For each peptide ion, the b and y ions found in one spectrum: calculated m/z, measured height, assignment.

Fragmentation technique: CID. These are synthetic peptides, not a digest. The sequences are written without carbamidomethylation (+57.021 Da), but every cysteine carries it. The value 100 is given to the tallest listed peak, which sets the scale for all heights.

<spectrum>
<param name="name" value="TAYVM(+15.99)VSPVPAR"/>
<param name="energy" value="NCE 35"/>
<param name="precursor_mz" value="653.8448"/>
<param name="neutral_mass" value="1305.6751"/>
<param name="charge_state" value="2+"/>
<moz>336.1554 343.2088 435.2238 442.2773 486.2708 539.3300 567.8024 582.2592 626.3621 681.3276 725.4304 768.3597 865.4124 872.4658 971.5342 1134.5975</moz>
<abundance>5 1 2 100 3 17 53 30 13 4 62 7 63 5 10 3</abundance>
<annotation>"b3+" "y3+" "b4+" "y4+" "y9++" "y5+" "y10++" "b5+" "y6+" "b6+" "y7+" "b7+" "b8+" "y8+" "y9+" "y10+"</annotation>
</spectrum>

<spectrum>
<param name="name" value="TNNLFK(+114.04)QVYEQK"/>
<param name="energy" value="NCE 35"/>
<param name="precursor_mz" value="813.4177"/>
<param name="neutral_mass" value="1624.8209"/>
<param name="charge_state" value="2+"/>
<moz>275.1714 330.1408 397.7058 404.2140 416.7192 443.2249 518.7747 567.2773 590.2933 592.3090 611.8144 648.8510 666.3457 676.3357 705.8724 740.3650 762.8939 794.4043 832.4312 960.4897 1036.5422 1059.5582 1183.6106 1222.6215 1296.6947 1351.6641 1410.7375 1479.7227</moz>
<abundance>14 13 6 21 1 17 4 100 18 11 2 12 41 3 64 4 10 68 28 13 83 48 92 38 21 27 6 16</abundance>
<annotation>"y2+" "b3+" "y6++" "y3+" "b6++" "b4+" "y7++" "y4+" "b5+" "y8++" "b9++" "y9++" "y5+" "b10++" "y10++" "b11++" "y11++" "y6+" "b6+" "b7+" "y7+" "b8+" "y8+" "b9+" "y9+" "b10+" "y10+" "b11+"</annotation>
</spectrum>

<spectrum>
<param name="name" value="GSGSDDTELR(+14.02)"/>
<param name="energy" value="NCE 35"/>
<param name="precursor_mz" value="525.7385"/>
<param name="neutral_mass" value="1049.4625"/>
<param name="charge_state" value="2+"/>
<moz>189.1346 202.0822 289.1143 302.2187 324.1716 381.6851 404.1412 425.2010 431.2613 453.7118 497.2278 519.1682 532.3090 620.2158 647.3359 749.2584 762.3629 849.3948 862.3425 906.4163</moz>
<abundance>33 1 15 32 2 3 14 6 20 100 65 13 27 6 42 6 58 18 38 30</abundance>
<annotation>"y1+" "b3+" "b4+" "y2+" "y5++" "y6++" "b5+" "y7++" "y3+" "y8++" "y9++" "b6+" "y4+" "b7+" "y5+" "b8+" "y6+" "y7+" "b9+" "y8+"</annotation>
</spectrum>

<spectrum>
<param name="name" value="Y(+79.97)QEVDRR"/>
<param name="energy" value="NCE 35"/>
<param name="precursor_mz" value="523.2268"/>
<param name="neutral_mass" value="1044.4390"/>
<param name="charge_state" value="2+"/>
<moz>175.1190 273.1613 331.2201 337.6826 372.0955 401.7119 436.1709 446.2470 501.1381 545.3154 600.2065 674.3580 715.2335 802.4166 871.3346</moz>
<abundance>20 3 100 29 40 7 3 46 52 9 17 12 33 6 20</abundance>
<annotation>"y1+" "y4++" "y2+" "y5++" "b2+" "y6++" "b6++" "y3+" "b3+" "y4+" "b4+" "y5+" "b5+" "y6+" "b6+"</annotation>
</spectrum>

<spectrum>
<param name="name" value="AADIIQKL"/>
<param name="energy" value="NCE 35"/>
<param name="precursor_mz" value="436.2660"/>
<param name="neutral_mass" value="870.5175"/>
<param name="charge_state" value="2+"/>
<moz>132.1019 143.0815 258.1085 260.1969 365.2289 371.1925 388.2554 400.7475 484.2766 501.3395 612.3351 614.4236 729.4505 740.4301 800.4876</moz>
<abundance>6 10 20 20 4 100 24 4 26 61 22 14 52 38 2</abundance>
<annotation>"y1+" "b2+" "b3+" "y2+" "y6++" "b4+" "y3+" "y7++" "b5+" "y4+" "b6+" "y5+" "y6+" "b7+" "y7+"</annotation>
</spectrum>

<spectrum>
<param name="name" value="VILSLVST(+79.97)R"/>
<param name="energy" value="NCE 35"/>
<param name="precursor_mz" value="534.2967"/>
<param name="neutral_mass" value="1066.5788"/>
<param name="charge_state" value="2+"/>
<moz>175.1190 213.1598 326.2438 356.1330 413.2758 428.2204 443.1650 484.7625 526.3599 542.2334 625.4283 655.3174 712.4603 742.3495 855.4335 893.4744 968.5176</moz>
<abundance>3 40 19 6 14 21 36 23 46 41 23 21 5 50 100 1 2</abundance>
<annotation>"y1+" "b2+" "b3+" "y2+" "b4+" "y7++" "y3+" "y8++" "b5+" "y4+" "b6+" "y5+" "b7+" "y6+" "y7+" "b8+" "y8+"</annotation>
</spectrum>

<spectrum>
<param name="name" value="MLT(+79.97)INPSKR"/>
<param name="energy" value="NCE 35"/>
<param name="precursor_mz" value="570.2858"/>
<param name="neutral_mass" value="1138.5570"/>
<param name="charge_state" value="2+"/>
<moz>175.1190 245.1318 301.1745 303.2139 357.7165 390.2459 426.1458 448.2235 483.2299 487.2987 504.7655 539.2299 601.3416 653.2728 714.4257 895.4397 965.4526 1008.5237</moz>
<abundance>4 15 4 2 3 14 35 28 3 50 14 15 100 13 49 12 5 2</abundance>
<annotation>"y1+" "b2+" "y5++" "y2+" "y6++" "y3+" "b3+" "y7++" "b8++" "y4+" "y8++" "b4+" "y5+" "b5+" "y6+" "y7+" "b8+" "y8+"</annotation>
</spectrum>

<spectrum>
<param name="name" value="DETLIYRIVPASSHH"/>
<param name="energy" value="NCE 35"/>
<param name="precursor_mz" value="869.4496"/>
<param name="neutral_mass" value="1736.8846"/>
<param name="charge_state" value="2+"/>
<moz>293.1357 346.1245 380.1677 459.2086 467.1997 502.2752 538.2368 552.3084 572.2926 583.8069 600.8348 635.2896 636.3533 640.3489 679.8694 696.8909 723.3854 734.3580 735.3560 747.4148 791.9149 811.9361 847.4421 891.4570 1003.5432 1004.5411 1103.6095 1166.6066 1200.6624 1271.6995 1279.6906 1358.7314 1445.7634 1582.8224</moz>
<abundance>1 1 2 2 2 2 2 1 1 2 1 55 11 3 1 5 3 8 3 9 14 17 11 4 3 9 100 7 3 11 2 9 20 26</abundance>
<annotation>"y2+" "b3+" "y3+" "b4+" "y4+" "y9++" "y5+" "b9++" "b5+" "y10++" "b10++" "y6+" "b11++" "y11++" "b12++" "y12++" "b13++" "y7+" "b6+" "y13++" "b14++" "y14++" "y8+" "b7+" "y9+" "b8+" "b9+" "y10+" "b10+" "b11+" "y11+" "b12+" "b13+" "b14+"</annotation>
</spectrum>

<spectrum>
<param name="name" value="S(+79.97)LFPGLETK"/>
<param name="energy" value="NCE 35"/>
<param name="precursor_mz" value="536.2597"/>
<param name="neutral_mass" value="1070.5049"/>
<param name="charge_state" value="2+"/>
<moz>248.1605 281.0897 377.2031 396.2185 428.1581 547.3086 644.3614 695.3164 791.4298 824.3590</moz>
<abundance>2 4 3 4 73 2 100 2 9 1</abundance>
<annotation>"y2+" "b2+" "y3+" "y7++" "b3+" "y5+" "y6+" "b6+" "y7+" "b7+"</annotation>
</spectrum>